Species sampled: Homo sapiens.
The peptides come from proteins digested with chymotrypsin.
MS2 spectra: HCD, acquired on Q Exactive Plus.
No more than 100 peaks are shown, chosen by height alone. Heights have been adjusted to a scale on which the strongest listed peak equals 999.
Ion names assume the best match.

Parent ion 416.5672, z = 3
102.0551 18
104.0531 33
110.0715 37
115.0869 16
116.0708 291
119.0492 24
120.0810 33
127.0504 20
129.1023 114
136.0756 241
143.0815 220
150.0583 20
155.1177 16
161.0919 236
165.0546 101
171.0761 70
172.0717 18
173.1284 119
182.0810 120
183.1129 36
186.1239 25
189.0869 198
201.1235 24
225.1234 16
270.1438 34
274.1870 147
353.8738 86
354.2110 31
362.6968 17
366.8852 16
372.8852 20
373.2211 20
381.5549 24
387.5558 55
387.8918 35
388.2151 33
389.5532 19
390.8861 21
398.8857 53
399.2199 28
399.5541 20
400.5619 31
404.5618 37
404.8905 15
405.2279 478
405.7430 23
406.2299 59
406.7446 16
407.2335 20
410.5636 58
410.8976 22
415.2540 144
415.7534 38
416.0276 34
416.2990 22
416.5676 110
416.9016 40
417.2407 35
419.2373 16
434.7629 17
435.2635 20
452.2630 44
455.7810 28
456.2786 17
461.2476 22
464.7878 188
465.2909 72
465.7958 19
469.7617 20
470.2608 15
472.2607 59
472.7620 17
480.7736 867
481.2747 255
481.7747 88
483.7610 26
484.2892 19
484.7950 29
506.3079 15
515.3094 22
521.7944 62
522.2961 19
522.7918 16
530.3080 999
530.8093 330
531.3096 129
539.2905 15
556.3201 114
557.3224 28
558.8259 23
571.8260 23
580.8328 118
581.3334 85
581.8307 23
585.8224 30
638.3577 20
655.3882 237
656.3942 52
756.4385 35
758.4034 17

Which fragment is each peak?
150.0583 is y(1) +M, 405.2279 is y(3) +VR, 388.2151 is y(6)²⁺ +VRD, 452.2630 is y(7)²⁺ +K, 480.7736 is y(8)²⁺ +G, 530.3080 is y(9)²⁺ +V, 353.8738 is y(9)³⁺, 580.8328 is y(10)²⁺ +T, 387.5558 is y(10)³⁺, 189.0869 is b(2) +ST, 758.4034 is y(6)-NH3, 472.2607 is y(8)-NH3²⁺, 521.7944 is y(9)-NH3²⁺, 571.8260 is y(10)-H2O²⁺, 171.0761 is b(2)-H2O, 270.1438 is b(3)-H2O, 161.0919 is a(2), 410.5636 is prec-H2O³⁺, 416.5676 is prec³⁺, 173.1284 is internal TV-CO, 183.1129 is internal TV-H2O, 186.1239 is internal GK, 201.1235 is internal TV, 104.0531 is Imm-M, 354.2110 is y(9)³⁺+i, 387.8918 is y(10)³⁺+i, 406.2299 is y(3)+i, 407.2335 is y(3)+2i, 410.8976 is prec-H2O³⁺+i, 416.9016 is prec³⁺+i, 472.7620 is y(8)-NH3²⁺+i, 481.2747 is y(8)²⁺+i, 481.7747 is y(8)²⁺+2i, 522.2961 is y(9)-NH3²⁺+i, 530.8093 is y(9)²⁺+i, 531.3096 is y(9)²⁺+2i, 581.3334 is y(10)²⁺+i, 581.8307 is y(10)²⁺+2i

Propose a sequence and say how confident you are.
{"STVGKVRDVRM": "99%"}